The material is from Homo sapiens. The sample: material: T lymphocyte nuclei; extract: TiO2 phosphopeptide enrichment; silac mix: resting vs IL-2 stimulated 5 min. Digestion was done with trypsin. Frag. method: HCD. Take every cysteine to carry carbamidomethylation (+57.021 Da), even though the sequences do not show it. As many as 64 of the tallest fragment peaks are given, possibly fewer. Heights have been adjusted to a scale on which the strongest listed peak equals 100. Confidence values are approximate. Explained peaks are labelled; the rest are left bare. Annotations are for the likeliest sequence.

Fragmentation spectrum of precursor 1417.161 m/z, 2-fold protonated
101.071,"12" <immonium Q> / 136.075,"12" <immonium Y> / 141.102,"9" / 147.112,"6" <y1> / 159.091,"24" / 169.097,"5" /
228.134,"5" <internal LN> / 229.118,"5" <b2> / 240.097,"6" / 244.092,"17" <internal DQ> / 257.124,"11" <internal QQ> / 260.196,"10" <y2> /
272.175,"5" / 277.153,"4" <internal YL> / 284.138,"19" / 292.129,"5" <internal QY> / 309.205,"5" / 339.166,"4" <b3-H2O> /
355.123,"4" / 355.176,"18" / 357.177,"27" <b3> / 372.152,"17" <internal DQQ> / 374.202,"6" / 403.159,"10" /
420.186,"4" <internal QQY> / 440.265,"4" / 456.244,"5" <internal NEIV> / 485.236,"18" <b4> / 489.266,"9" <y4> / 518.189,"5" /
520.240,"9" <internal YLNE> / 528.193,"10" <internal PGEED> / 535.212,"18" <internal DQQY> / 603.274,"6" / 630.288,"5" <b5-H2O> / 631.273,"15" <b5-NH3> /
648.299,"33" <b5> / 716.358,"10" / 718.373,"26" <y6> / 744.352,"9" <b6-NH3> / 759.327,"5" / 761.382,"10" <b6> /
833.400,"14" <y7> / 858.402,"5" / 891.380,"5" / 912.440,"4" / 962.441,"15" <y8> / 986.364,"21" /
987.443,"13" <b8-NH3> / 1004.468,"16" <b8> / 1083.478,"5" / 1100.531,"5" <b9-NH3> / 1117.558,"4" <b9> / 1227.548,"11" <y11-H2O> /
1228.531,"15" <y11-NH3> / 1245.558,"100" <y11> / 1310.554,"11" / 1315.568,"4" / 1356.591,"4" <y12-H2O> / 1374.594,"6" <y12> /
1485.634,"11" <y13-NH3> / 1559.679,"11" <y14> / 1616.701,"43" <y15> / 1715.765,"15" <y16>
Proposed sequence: IDQQYLNEIVGGQEPGEEDTQNDLK with an M+1 precursor
Est. probability: 90%
Protein: Pre-mRNA-splicing factor 18 (PRPF18, Q99633) | Organism: Homo sapiens